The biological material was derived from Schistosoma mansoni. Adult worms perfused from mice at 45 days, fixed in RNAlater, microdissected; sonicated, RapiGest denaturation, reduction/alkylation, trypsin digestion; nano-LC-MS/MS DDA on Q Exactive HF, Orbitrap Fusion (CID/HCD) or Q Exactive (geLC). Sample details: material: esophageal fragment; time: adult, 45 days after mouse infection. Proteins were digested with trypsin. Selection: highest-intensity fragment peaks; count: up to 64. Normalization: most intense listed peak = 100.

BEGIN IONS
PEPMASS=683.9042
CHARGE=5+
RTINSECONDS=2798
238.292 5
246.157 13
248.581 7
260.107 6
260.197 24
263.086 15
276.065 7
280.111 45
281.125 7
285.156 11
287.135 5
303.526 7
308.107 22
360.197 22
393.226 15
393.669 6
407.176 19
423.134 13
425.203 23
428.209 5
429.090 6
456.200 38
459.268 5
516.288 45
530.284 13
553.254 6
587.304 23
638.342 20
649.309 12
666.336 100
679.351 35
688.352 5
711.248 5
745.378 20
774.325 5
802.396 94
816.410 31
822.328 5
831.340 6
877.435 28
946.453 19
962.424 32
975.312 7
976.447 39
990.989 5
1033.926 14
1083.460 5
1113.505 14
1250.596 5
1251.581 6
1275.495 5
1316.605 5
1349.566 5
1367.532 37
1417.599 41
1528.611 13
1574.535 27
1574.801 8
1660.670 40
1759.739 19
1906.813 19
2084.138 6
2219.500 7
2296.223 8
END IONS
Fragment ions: 360.197 is y3 +GQR, 459.268 is y4 +V, 516.288 is y5 +G, 679.351 is y6 +Y, 816.410 is y7 +H, 976.447 is y8 +C(+57.02), 1113.505 is y9 +H, 1417.599 is y12 +GSC(+57.02), 1660.670 is y14 +NE, 1759.739 is y15 +V, 1906.813 is y16 +F, 1033.926 is y17++ +C(+57.02), 1083.460 is y18++ +V, 456.200 is b4, 553.254 is b5 +P, 666.336 is b6 +I, 877.435 is b8 +PN, 1250.596 is b12, 1528.611 is y13-H2O, 822.328 is y14-NH3++, 649.309 is b6-NH3, 745.378 is b7-H2O, 946.453 is b9-H2O, 638.342 is a6, 260.107 is int(VC(+57.02)), 280.111 is int(C(+57.02)F-CO), 285.156 is int(NAV), 287.135 is int(TNA), 308.107 is int(C(+57.02)F), 407.176 is int(VC(+57.02)F)
ID: NGFHPIPNSTNAVC(+57.02)FVNEGSC(+57.02)HC(+57.02)HYGVGQR
Estimated probability: 99%
Mods: carbamidomethylation on C14, carbamidomethylation on C21 and carbamidomethylation on C23 | Chemical formula: C144H211N47O45S3 | Backbone bonds with an ion: 17 of 29 | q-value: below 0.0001 | Protein: Uncharacterized protein (A0A5K4FAK2) | Organism: Schistosoma mansoni | Neutral mass: 3414.485 Da | Stretches of unproven order: N1-H4, P7-N8, S9-A12, N17-E18, G19-C21, G28-R30